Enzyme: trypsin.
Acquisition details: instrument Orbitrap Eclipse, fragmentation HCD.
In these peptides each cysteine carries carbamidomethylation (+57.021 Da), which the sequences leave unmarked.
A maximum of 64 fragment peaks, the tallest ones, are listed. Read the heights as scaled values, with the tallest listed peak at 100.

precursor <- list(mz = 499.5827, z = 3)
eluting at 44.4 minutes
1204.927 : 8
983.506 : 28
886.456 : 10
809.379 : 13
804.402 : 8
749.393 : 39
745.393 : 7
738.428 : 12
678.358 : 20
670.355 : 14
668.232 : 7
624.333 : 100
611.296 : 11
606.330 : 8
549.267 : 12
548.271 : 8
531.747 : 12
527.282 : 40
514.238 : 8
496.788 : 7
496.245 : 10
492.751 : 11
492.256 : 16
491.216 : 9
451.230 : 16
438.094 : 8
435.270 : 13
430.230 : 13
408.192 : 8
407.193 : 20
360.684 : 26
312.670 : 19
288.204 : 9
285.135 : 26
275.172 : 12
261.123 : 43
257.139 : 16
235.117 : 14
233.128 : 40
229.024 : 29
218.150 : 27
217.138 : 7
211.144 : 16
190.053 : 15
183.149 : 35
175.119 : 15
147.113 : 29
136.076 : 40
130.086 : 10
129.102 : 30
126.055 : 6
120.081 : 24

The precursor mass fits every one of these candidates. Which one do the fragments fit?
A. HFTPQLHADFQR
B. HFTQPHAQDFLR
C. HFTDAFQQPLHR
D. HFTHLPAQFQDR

Answer: B

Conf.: firm
Labelled peaks:
  120.081 immonium F
  175.119 y1
  257.139 a2
  285.135 b2
  288.204 y2
  435.270 y3
  492.256 y8^2
  514.238 b4
  531.747 b9^2
  611.296 b5
  678.358 y5
  749.393 y6
  886.456 y7
  983.506 y8